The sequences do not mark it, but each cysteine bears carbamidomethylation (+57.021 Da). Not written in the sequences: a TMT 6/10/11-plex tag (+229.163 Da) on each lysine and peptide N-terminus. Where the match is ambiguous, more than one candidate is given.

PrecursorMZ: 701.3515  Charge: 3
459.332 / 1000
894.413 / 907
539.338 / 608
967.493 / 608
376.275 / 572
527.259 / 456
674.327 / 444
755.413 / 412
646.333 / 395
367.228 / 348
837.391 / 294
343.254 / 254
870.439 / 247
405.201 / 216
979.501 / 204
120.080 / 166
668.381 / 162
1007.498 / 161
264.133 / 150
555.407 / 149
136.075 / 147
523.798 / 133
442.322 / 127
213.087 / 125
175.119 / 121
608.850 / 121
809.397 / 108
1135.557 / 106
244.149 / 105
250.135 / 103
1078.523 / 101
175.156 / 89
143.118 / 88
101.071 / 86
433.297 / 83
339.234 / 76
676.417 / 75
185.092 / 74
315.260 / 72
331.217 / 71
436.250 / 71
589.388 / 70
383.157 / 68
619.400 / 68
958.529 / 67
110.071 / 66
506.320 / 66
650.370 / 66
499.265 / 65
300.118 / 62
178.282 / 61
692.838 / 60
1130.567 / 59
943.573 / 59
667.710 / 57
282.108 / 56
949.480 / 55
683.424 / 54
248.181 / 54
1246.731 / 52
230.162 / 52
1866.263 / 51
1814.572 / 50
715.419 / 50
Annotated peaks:
376.28 y1 +K
539.34 y2 +Y
668.38 y3 +E
755.41 y4 +S
870.44 y5 +D
967.49 y6 +P
367.23 b1 +H
527.26 b2 +C
264.13 b2++
674.33 b3 +F
837.39 b4 +Y
894.41 b5 +G
1007.50 b6 +L
1135.56 b7 +Q
650.37 y3-H2O
949.48 y6-H2O
1078.52 y7-NH3
339.23 a1
499.27 a2
646.33 a3
809.40 a4
979.50 a6
185.09 internal PD-CO
213.09 internal PD
282.11 internal PDS-H2O
300.12 internal PDS
101.07 Imm-Q
110.07 Imm-H
120.08 Imm-F
136.08 Imm-Y
Putative IDs:
#1 HCFYGLQPDSEYK, secure
Modifications: only the fixed ones; Elemental formula: C90[13C]8H142N20[15N]2O27S; Bond coverage: 12 of 12; Protein's organism: Mus musculus

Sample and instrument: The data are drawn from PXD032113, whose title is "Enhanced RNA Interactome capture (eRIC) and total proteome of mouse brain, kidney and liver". Sample from Mus musculus. Recorded for this sample: strain: C57BL/6J; genotype: wild type. The sample was digested using trypsin. These spectra were measured on Orbitrap Fusion Lumos.